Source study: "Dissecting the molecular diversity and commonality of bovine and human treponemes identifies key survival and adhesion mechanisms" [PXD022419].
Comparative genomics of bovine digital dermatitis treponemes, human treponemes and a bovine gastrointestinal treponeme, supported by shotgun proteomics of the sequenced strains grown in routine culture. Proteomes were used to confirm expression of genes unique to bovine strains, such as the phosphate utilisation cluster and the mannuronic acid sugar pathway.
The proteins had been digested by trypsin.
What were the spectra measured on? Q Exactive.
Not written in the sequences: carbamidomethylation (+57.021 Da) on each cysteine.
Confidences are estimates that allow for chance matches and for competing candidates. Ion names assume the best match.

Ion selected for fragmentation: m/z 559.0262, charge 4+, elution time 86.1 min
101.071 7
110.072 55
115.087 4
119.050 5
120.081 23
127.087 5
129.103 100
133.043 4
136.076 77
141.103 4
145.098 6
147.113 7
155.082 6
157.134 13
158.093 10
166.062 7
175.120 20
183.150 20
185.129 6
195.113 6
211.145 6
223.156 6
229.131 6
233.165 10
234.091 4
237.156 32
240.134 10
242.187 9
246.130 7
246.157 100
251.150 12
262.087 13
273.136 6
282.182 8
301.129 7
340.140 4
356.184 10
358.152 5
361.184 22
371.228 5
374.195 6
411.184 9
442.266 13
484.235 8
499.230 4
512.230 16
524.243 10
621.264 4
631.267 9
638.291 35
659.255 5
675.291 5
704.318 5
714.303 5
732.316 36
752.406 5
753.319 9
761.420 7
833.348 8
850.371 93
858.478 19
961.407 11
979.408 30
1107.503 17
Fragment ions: 175.12 [y(1)] | 246.16 [y(2)] | 361.18 [y(3)] | 524.24 [y(4)] | 638.29 [y(5)] | 753.32 [y(6)] | 850.37 [y(7)] | 979.41 [y(8)] | 1107.50 [y(9)] | 262.09 [b(2)] | 512.23 [b(4)] | 675.29 [b(5)] | 732.32 [b(6)] | 158.09 [y(1)-NH3] | 229.13 [y(2)-NH3] | 621.26 [y(5)-NH3] | 833.35 [y(7)-NH3] | 961.41 [y(8)-H2O] | 714.30 [b(6)-H2O] | 234.09 [a(2)] | 484.24 [a(4)] | 704.32 [a(6)] | 127.09 [int GP-CO] | 155.08 [int GP] | 157.13 [int IA-CO] | 183.15 [int PI-CO] | 185.13 [int IA] | 211.15 [int PI] | 223.16 [int IH-CO] | 242.19 [int LK] | 251.15 [int IH] | 273.14 [int HY-CO] | 282.18 [int PIA] | 301.13 [int HY] | 358.15 [int HYG] | 371.23 [int LKE] | 411.18 [int CIH] | 442.27 [int ALKE] | 110.07 [immonium H] | 133.04 [immonium C(cam)] | 136.08 [immonium Y]
Sequence: TCIHYGPIALKEPDNYDAR [99%]
Elemental formula: C98H149N27O31S
Theoretical neutral mass: 2232.0634 Da
Error: +5.5 ppm
Intensity explained: 71%
Cleavages seen: 13 of 18
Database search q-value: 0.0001
Precursor neutral mass: 2232.076 Da
Order not fixed by the main ion series: T1-C2, I3-H4, P7-L10